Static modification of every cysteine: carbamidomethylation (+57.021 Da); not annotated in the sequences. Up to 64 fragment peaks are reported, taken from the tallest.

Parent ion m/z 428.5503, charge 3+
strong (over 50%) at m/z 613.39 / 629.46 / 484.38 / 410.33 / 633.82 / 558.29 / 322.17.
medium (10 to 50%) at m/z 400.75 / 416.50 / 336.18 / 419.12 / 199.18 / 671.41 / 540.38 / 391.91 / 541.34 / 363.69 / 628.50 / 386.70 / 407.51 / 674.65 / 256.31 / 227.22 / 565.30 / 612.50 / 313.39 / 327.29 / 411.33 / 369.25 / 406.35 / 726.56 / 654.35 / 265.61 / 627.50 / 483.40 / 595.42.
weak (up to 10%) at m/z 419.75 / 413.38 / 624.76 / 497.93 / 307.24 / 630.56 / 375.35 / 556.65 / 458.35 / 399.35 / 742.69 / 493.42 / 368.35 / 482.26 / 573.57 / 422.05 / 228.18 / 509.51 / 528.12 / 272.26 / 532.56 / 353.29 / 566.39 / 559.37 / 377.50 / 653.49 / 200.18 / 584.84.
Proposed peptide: QHEYLEDITK(+8)
Posterior probability: 0.99
Modified residues: a heavy SILAC label on K10
Chemical formula: C50[13C]6H86N12[15N]2O20
Error: +0.5 ppm
Intensity explained: 35%
Bonds covered: 6 of 9
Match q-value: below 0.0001
Organism: Staphylococcus aureus
Assignments: y(5) at 613.39; y(4) at 484.38; b(4) at 558.29; b(6)++ at 400.75; b(5)++ at 336.18; b(5) at 671.41; b(6)-H2O++ at 391.91; y(2) at 256.31; b(9)++ at 565.30; y(3) at 369.25; y(6) at 726.56; y(5)++ at 307.24; b(7)++ at 458.35; b(4) M+1 at 559.37

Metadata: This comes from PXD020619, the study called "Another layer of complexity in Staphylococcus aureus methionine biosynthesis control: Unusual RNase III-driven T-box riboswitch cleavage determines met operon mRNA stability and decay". Sample origin: Staphylococcus aureus subsp. aureus str. Newman. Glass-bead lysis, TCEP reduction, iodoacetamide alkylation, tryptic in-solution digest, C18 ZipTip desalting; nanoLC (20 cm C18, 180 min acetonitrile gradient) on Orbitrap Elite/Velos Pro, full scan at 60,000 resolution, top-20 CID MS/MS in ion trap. The digesting enzyme was trypsin. How were the ions fragmented? By CID. Fragment masses are of low resolution, good to about 0.5 m/z.